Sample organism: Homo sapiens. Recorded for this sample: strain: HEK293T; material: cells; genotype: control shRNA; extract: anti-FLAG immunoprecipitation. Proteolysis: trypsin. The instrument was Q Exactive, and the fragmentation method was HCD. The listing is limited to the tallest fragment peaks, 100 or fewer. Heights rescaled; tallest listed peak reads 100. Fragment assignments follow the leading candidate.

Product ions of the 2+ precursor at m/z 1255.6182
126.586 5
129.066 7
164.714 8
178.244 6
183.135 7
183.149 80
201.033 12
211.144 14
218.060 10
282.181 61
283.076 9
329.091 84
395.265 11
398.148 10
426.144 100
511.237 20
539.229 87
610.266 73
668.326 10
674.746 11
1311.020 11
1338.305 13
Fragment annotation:
b2 201.03
b3 329.09
b4 426.14
b5 539.23
b6 610.27
a4 398.15
a5 511.24
internal PL-CO 183.15
internal PL 211.14
internal PLA 282.18
internal PLAL 395.27
Best candidate: C[Pyro-carbamidomethyl]GQPLALVVQVYC[Carbamidomethyl]PLEGSPFHR - 0.40
Neutral mass: 2509.222 Da